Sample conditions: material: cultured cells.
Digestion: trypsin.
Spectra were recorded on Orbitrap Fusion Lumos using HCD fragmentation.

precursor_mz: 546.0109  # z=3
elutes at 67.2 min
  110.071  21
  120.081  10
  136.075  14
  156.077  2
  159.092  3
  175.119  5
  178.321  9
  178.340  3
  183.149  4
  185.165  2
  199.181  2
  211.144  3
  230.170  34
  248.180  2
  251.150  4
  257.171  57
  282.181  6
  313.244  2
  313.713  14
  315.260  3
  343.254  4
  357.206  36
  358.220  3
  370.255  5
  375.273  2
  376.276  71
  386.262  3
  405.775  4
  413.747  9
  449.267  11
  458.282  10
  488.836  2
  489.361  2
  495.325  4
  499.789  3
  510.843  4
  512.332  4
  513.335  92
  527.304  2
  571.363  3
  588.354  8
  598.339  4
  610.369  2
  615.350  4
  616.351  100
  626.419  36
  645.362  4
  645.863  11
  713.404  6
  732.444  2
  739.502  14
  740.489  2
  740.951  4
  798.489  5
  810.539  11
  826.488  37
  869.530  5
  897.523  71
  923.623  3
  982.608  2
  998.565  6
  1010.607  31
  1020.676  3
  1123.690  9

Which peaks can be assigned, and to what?
376.276: y_1 +K(tmt)
513.335: y_2 +H
257.171: y_2^2
626.419: y_3 +L
313.713: y_3^2
739.502: y_4 +L
370.255: y_4^2
810.539: y_5 +A
405.775: y_5^2
923.623: y_6 +L
1020.676: y_7 +P
510.843: y_7^2
343.254: b_1 +(tmt)-I
458.282: b_2 +D
616.351: b_4 +SA
713.404: b_5 +P
826.488: b_6 +L
897.523: b_7 +A
1010.607: b_8 +L
1123.690: b_9 +L
495.325: y_2-H2O
527.304: b_3-H2O
598.339: b_4-H2O
315.260: a_1
588.354: a_4
798.489: a_6
869.530: a_7
982.608: a_8
183.149: internal-PL-CO
211.144: internal-PL
251.150: internal-LH
282.181: internal-APL
110.071: immonium H
230.170: intact tag

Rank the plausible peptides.
1. (tmt)-IDSAPLALLHK(tmt) | firm, 99%

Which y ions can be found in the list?
y1, y2, y3, y4, y5, y6 and y7.

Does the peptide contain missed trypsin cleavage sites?
Zero missed sites.